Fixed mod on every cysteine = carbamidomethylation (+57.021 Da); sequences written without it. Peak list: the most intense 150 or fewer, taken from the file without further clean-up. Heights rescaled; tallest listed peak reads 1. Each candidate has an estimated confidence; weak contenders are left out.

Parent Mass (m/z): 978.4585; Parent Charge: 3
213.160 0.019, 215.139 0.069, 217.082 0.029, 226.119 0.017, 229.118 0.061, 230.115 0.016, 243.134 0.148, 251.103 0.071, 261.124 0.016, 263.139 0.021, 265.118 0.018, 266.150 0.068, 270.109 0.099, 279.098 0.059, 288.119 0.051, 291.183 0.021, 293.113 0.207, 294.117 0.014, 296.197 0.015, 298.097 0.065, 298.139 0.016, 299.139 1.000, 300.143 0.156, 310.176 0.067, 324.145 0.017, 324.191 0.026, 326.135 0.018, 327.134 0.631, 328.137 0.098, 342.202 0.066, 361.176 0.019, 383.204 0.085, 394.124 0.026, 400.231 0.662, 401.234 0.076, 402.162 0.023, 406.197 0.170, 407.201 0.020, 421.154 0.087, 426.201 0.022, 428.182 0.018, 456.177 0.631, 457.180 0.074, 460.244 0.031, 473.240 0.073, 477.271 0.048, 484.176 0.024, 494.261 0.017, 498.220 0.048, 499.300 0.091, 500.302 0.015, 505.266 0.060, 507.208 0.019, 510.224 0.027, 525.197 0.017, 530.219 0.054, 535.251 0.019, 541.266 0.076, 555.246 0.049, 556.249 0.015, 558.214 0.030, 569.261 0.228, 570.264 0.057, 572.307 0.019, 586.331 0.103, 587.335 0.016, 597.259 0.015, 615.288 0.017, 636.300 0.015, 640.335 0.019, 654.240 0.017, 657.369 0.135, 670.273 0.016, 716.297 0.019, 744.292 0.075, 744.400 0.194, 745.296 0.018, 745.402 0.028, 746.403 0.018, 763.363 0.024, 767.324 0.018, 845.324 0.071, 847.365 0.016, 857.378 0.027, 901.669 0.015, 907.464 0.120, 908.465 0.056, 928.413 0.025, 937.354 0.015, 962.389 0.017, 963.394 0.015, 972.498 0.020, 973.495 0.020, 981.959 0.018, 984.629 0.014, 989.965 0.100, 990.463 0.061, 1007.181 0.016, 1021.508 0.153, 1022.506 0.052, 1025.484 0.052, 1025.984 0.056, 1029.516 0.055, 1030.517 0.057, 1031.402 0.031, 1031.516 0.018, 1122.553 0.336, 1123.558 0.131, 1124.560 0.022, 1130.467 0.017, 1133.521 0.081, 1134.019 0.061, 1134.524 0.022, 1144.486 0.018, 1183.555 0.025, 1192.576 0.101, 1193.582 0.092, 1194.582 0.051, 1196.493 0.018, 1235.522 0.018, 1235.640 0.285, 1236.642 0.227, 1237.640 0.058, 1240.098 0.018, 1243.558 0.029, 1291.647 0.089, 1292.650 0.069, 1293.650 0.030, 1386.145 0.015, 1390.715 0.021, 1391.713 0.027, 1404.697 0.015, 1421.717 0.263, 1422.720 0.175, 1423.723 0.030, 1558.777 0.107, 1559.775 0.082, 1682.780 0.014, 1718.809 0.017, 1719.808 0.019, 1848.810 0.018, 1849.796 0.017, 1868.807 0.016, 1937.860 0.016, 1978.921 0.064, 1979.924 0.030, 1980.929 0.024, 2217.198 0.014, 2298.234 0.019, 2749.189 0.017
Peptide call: YYELVSEAPYCHWLTNYSASVPQR
How sure: 99%
Other candidates: nothing close
Modifications: only the fixed ones
Elemental formula: C134H189N33O40S
Mass error: +1.6 ppm
Intensity explained: 80%
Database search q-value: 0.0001
Order not fixed by the main ion series: S6-E7, P9-Y10, P22-R24
Interpreted peaks: a2 = 299.139, y3 = 400.231, b2 = 327.134, b3 = 456.177, y10 = 1122.553, y11 = 1235.640, y12 = 1421.717, b4 = 569.261, y11 iso1 = 1236.642, int(YE) = 293.113, y7 = 744.400, y12 iso1 = 1422.720, int(YEL) = 406.197, a2 iso1 = 300.143, y9 = 1021.508, int(EL) = 243.134, y6 = 657.369, y10 iso1 = 1123.558, y8 = 907.464, y13 = 1558.777, y5 = 586.331, y16++ = 989.965, int(SEA-H2O) = 270.109, b2 iso1 = 328.137, y4 = 499.300, int(PYC) = 421.154, y3-NH3 = 383.204, y13 iso1 = 1559.775, y19++ = 1133.521, a4 = 541.266, y3 iso1 = 401.234, int(PYCHW) = 744.292, b3 iso1 = 457.180, int(YS) = 251.103, int(LT) = 215.139, int(ELV) = 342.202, int(CH) = 298.097, y16 = 1978.921, y19++ iso1 = 1134.019, y16++ iso1 = 990.463, int(YELV) = 505.266, y11 iso2 = 1237.640, b4 iso1 = 570.264, y8 iso1 = 908.465, y17++ iso1 = 1025.984, y17++ = 1025.484, y9 iso1 = 1022.506, int(SEA) = 288.119, int(PYCH) = 558.214, y16 iso1 = 1979.924, y12 iso2 = 1423.723, int(SE) = 217.082, y7 iso1 = 745.402, int(PYCHWL) = 857.378, int(ELV-H2O) = 324.191, int(CHW) = 484.176, y16 iso2 = 1980.929, y10 iso2 = 1124.560, y19++ iso2 = 1134.524, int(YEL) iso1 = 407.201, y14 iso1 = 1719.808, int(LV) = 213.160, a3 = 428.182, y7 iso2 = 746.403, int(YE-CO) = 265.118, int(PYCHW) iso1 = 745.296, int(PQ) = 226.119, y14 = 1718.809, int(HW) = 324.145, int(EAP) = 298.139, y5 iso1 = 587.335, int(PY) = 261.124, int(CHWL) = 597.259, y12-NH3 = 1404.697, y4 iso1 = 500.302, int(YE) iso1 = 294.117

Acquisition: Peptides were produced with trypsin as the protease. Instrument for these spectra: Q Exactive.